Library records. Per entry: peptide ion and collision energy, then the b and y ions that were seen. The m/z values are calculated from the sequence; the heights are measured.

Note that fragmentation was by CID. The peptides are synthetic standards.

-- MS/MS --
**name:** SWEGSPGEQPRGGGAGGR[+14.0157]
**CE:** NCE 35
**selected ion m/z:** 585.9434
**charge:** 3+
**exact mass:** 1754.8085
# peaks
246.156 [9][y2] 274.119 [22][b2] 399.720 [4][y9++] 403.161 [8][b3] 460.183 [2][b4]
463.749 [4][y10++] 528.271 [1][y11++] 547.215 [10][b5] 556.781 [6][y12++] 605.308 [87][y13++]
648.824 [13][y14++] 677.335 [75][y15++] 741.856 [100][y16++]

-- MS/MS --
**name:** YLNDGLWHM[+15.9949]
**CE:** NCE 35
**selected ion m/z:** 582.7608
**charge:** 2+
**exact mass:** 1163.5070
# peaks
166.053 [1][y1] 277.155 [30][b2] 303.112 [14][y2] 391.198 [8][b3] 444.687 [5][y7++]
489.191 [40][y3] 500.238 [1][b8++] 501.229 [7][y8++] 506.225 [22][b4] 563.246 [2][b5]
602.276 [6][y4] 659.297 [41][y5] 676.330 [9][b6] 774.324 [22][y6] 862.409 [5][b7]
888.367 [100][y7] 999.468 [8][b8] 1001.451 [3][y8]

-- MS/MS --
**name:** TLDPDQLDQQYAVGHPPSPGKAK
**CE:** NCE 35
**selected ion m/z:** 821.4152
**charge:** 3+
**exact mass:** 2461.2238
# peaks
330.166 [7][b3] 391.232 [3][y8++] 488.272 [3][y10++] 537.806 [1][y11++] 542.246 [3][b5]
573.325 [1][y12++] 587.351 [1][y6] 654.857 [3][y13++] 670.304 [4][b6] 684.404 [3][y7]
718.886 [3][y14++] 781.457 [9][y8] 782.915 [9][y15++] 783.388 [12][b7] 840.429 [17][y16++]
841.394 [9][b15++] 896.971 [8][y17++] 898.415 [3][b8] 961.000 [11][y18++] 1018.513 [7][y19++]
1059.000 [3][b20++] 1067.040 [100][y20++] 1124.553 [72][y21++]

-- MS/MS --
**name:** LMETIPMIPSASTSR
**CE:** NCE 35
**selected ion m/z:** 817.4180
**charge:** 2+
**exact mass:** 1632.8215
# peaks
374.174 [2][b3] 475.222 [3][b4] 521.268 [1][y5] 588.306 [19][b5] 705.353 [13][y7]
929.483 [3][b8] 1046.530 [100][y10] 1159.614 [2][y11] 1260.662 [3][y12] 1372.685 [3][b13]
1389.704 [5][y13]

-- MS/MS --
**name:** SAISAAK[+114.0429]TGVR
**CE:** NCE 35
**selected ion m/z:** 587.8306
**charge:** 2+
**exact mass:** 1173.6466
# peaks
175.119 [5][y1] 272.160 [13][b3] 274.187 [11][y2] 331.209 [36][y3] 337.701 [1][y5++]
359.193 [10][b4] 373.219 [7][y6++] 408.738 [8][y7++] 430.230 [11][b5] 432.257 [71][y4]
451.241 [2][b9++] 452.254 [56][y8++] 501.267 [14][b6] 508.796 [100][y9++] 544.315 [5][y10++]
674.394 [61][y5] 743.405 [32][b7] 745.432 [97][y6] 816.469 [50][y7] 844.452 [19][b8]
901.474 [9][b9] 903.501 [94][y8] 1000.542 [18][b10] 1016.585 [5][y9]

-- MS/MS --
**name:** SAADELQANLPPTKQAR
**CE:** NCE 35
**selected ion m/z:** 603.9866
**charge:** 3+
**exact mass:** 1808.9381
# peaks
230.114 [3][b3] 251.658 [1][y4++] 345.140 [4][b4] 399.235 [61][y7++] 455.777 [7][y8++]
474.183 [4][b5] 512.799 [7][y9++] 548.317 [17][y10++] 587.267 [6][b6] 612.346 [13][y11++]
668.888 [30][y12++] 700.410 [2][y6] 715.326 [3][b7] 733.410 [23][y13++] 786.363 [2][b8]
790.923 [49][y14++] 797.463 [6][y7] 818.420 [2][b16++] 826.442 [100][y15++] 861.960 [1][y16++]
1013.490 [10][b10]

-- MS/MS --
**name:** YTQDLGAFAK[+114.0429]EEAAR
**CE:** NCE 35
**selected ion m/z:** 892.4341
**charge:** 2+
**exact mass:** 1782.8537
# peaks
317.193 [8][y3] 393.177 [3][b3] 446.236 [12][y4] 508.204 [14][b4] 518.265 [2][y8++]
575.278 [31][y5] 582.294 [2][y10++] 621.288 [8][b5] 638.836 [3][y11++] 669.820 [1][b11++]
678.309 [5][b6] 696.349 [4][y12++] 734.341 [2][b12++] 749.346 [13][b7] 760.379 [14][y13++]
769.860 [1][b13++] 805.378 [1][b14++] 810.902 [8][y14++] 817.416 [42][y6] 888.453 [2][y7]
896.415 [1][b8] 967.452 [8][b9] 1035.522 [64][y8] 1106.559 [29][y9] 1163.580 [100][y10]
1209.590 [10][b10] 1276.664 [21][y11] 1338.632 [7][b11] 1391.691 [15][y12] 1467.675 [5][b12]
1519.750 [2][y13] 1538.712 [5][b13] 1609.749 [8][b14]

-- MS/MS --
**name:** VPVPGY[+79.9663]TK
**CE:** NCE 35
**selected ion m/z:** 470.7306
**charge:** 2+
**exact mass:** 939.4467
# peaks
197.128 [23][b2] 296.197 [24][b3] 323.136 [8][y5++] 372.670 [13][y6++] 421.196 [36][y7++]
548.212 [3][y4] 645.264 [100][y5] 744.333 [16][y6] 841.386 [3][y7]

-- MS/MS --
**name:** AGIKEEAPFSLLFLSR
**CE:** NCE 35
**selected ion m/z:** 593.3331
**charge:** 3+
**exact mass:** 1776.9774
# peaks
175.119 [3][y1] 261.655 [2][y4++] 262.151 [24][y2] 318.197 [2][y5++] 370.245 [2][b4]
375.235 [30][y3] 398.714 [5][b8++] 418.255 [4][y7++] 472.248 [7][b9++] 499.287 [3][b5]
515.764 [18][b10++] 522.303 [100][y4] 540.316 [16][y9++] 572.306 [44][b11++] 575.835 [12][y10++]
628.330 [83][b6] 635.388 [53][y5] 640.356 [1][y11++] 699.367 [18][b7] 702.382 [41][b13++]
748.472 [8][y6] 758.924 [69][b14++] 768.925 [4][y13++] 802.440 [27][b15++] 835.504 [7][y7]
943.488 [5][b9] 982.572 [1][y8] 1030.520 [3][b10] 1143.604 [4][b11]

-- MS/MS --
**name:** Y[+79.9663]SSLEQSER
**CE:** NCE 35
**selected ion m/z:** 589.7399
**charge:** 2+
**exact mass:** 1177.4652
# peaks
175.119 [5][y1] 260.130 [1][y4++] 304.162 [12][y2] 331.069 [37][b2] 391.194 [54][y3]
418.101 [25][b3] 424.709 [9][y7++] 468.225 [7][y8++] 519.252 [72][y4] 531.185 [14][b4]
648.295 [100][y5] 660.228 [27][b5] 761.379 [36][y6] 788.286 [24][b6] 848.411 [77][y7]
875.318 [6][b7] 935.443 [10][y8] 1004.361 [10][b8]

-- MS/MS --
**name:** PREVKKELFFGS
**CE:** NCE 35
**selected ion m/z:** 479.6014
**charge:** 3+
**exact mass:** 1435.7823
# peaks
163.071 [4][y2] 254.161 [1][b2] 305.687 [2][b5++] 310.140 [3][y3] 369.735 [3][b6++]
383.204 [12][b3] 434.256 [4][b7++] 457.208 [3][y4] 490.798 [9][b8++] 527.800 [20][y9++]
564.332 [22][b9++] 592.322 [6][y10++] 610.367 [3][b5] 637.866 [100][b10++] 666.377 [51][b11++]
827.430 [1][y7]

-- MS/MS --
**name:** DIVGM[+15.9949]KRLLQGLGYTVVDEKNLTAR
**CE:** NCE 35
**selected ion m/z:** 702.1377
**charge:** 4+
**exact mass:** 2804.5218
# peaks
229.118 [12][b2] 246.156 [5][y2] 328.187 [5][b3] 347.204 [17][y3] 348.207 [2][b9+++]
351.716 [10][y6++] 385.208 [5][b4] 408.723 [10][b7++] 416.238 [38][y7++] 460.288 [19][y4]
465.266 [5][b8++] 473.751 [17][y8++] 489.260 [2][y13+++] 520.957 [2][b14+++] 521.807 [5][b9++]
523.285 [12][y9++] 526.954 [5][y14+++] 532.244 [2][b5] 545.962 [2][y15+++] 554.640 [5][b15+++]
572.820 [7][y10++] 574.331 [86][y5] 585.837 [10][b10++] 587.662 [7][b16+++] 588.648 [7][y16+++]
614.348 [10][b11++] 620.685 [21][b17+++] 623.344 [14][y11++] 626.342 [10][y17+++] 660.339 [10][b6]
664.037 [17][y18+++] 670.890 [31][b12++] 716.071 [19][y19+++] 733.386 [31][y13++] 744.740 [10][b20+++]
758.769 [14][y20+++] 780.932 [10][b14++] 782.754 [10][b21+++] 789.928 [17][y14++] 807.781 [19][y21+++]
816.440 [12][b7] 818.439 [36][y15++] 820.449 [5][b22+++] 826.788 [90][y22+++] 831.468 [43][y7]
854.132 [24][b23+++] 859.811 [100][y23+++] 877.811 [7][b24+++] 880.990 [21][b16++] 882.468 [21][y16++]
897.506 [5][y24+++] 929.524 [10][b8] 930.524 [24][b17++] 939.010 [17][y17++] 946.495 [45][y8]
988.038 [81][b18++] 995.552 [5][y18++] 1042.608 [5][b9] 1045.564 [24][y9] 1052.559 [24][b19++]
1116.606 [5][b20++] 1144.632 [5][y10] 1245.680 [5][y11]